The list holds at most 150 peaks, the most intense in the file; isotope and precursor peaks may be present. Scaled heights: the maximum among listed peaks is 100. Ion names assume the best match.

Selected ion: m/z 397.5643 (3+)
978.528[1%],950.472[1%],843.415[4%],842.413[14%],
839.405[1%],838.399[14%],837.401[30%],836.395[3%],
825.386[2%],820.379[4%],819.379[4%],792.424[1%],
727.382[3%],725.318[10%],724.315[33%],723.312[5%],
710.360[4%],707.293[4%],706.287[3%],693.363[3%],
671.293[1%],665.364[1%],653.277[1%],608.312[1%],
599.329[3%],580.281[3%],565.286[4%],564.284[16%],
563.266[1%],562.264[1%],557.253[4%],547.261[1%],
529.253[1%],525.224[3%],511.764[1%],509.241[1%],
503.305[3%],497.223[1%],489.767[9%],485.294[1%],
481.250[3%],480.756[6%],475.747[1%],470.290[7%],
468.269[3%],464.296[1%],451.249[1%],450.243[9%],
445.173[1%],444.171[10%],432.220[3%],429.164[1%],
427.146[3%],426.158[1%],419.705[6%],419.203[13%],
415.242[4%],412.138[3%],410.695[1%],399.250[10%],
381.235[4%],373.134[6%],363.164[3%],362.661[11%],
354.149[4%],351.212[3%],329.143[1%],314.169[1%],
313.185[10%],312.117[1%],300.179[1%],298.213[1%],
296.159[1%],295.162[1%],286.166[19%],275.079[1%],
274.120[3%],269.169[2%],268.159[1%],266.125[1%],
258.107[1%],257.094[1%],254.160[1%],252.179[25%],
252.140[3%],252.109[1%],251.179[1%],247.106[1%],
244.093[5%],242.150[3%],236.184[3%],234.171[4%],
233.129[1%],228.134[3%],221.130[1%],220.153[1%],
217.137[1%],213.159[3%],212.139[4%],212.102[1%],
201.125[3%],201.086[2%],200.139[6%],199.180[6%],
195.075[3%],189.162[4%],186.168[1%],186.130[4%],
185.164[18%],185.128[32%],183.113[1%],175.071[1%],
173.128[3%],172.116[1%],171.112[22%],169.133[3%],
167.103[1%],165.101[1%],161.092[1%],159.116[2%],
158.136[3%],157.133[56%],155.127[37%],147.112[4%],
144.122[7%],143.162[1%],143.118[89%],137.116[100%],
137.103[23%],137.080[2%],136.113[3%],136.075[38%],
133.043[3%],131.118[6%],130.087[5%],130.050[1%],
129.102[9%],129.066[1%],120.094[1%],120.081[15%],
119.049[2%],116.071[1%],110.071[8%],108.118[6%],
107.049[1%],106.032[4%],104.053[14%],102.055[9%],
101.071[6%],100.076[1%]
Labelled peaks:
- y1, 155.127
- y2, 286.166
- y3, 399.250
- y4, 470.290
- y5, 599.329
- y6, 727.382
- y7, 842.413
- y8, 978.528
- y8²⁺, 489.767
- b2, 213.159
- b4, 464.296
- b7, 792.424
- y1-H2O, 137.116
- y6-NH3, 710.360
- y7-NH3, 825.386
- y8-H2O²⁺, 480.756
- y8-NH3²⁺, 481.250
- a2, 185.164
- Imm-Q, 101.071
- Imm-E, 102.055
- Imm-M, 104.053
- a2+i, 186.168
- y7+i, 843.415
Best match: LVK[+8.0142]DQEALMK[+8.0142] (near certain, 99%)
Modified residues: a heavy SILAC label on K3 and a heavy SILAC label on K10 | Chemical formula: C39[13C]12H91N9[15N]4O16S | Explained intensity: 27% | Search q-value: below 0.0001 | Protein's organism: Homo sapiens | Neutral mass: 1189.671 Da | Order not shown by the fragments: L1-V2

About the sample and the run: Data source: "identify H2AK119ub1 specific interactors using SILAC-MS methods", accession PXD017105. Species of origin: Homo sapiens. The study seeks nuclear proteins that bind specifically to nucleosomes carrying H2A lysine 119 monoubiquitination. Immobilised unmodified H2A or H2AK119ub1 mononucleosomes were incubated with SILAC light or heavy 293T nuclear extracts, and the pull-downs were combined and analysed in forward and label-swapped reverse experiments, each in duplicate. Conditions of this sample: strain: HEK293T; material: nuclear extract pull-down; extract: mononucleosome pull-down, in-gel digest; bait: H2AK119ub1 mononucleosome and unmodified H2A mononucleosome mixed. Proteins were digested with trypsin. Fragment spectra were generated by HCD and measured on Q Exactive.